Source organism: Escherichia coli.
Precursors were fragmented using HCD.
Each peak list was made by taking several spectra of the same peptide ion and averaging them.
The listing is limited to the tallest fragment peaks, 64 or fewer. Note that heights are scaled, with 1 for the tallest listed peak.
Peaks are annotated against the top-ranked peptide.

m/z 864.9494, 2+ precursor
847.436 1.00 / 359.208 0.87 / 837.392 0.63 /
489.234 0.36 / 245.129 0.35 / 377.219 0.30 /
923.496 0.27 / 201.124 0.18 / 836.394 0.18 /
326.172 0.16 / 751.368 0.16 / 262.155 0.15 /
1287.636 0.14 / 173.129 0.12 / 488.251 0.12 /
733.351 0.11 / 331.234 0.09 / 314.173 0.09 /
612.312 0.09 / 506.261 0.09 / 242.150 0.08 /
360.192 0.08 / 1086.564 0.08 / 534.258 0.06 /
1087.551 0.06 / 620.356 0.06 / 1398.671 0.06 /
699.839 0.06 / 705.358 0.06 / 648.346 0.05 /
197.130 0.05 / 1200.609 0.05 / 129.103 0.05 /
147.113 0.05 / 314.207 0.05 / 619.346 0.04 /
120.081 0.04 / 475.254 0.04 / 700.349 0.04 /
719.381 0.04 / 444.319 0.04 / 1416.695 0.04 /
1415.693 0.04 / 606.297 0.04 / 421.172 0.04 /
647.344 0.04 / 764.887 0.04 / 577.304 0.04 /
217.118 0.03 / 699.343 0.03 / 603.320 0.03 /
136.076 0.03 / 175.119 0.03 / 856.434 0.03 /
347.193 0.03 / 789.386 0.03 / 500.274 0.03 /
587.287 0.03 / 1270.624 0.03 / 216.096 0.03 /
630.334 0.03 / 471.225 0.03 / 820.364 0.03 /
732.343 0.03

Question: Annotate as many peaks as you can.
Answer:
mz,ion
147.113,y1 +K
347.193,y3 +AE
475.254,y4 +Q
612.312,y5 +H
923.496,y8 +PTL
1086.564,y9 +Y
1200.609,y10 +N
1287.636,y11 +S
1415.693,y12 +Q
764.887,y13(2+) +I
201.124,b2 +SL
314.207,b3 +I
129.103,y1-H2O
1398.671,y12-NH3
699.343,y12-H2O(2+)
699.839,y12-NH3(2+)
789.386,b7-NH3
173.129,a2
856.434,prec-NH3(2+)
136.076,immonium Y
700.349,y12-NH3(2+) iso1
1087.551,y9 iso1
1416.695,y12 iso1

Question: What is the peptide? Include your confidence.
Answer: SLIQSNYPTLHQAEK
ID confidence: 0.99

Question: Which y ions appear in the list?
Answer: y1, y3, y4, y5, y8, y9, y10, y11, y12 and y13.

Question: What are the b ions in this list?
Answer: b2 and b3.

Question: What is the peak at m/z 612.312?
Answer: The m/z 612.312 peak is y5, meaning the last 5 residues (HQAEK), charge 1+.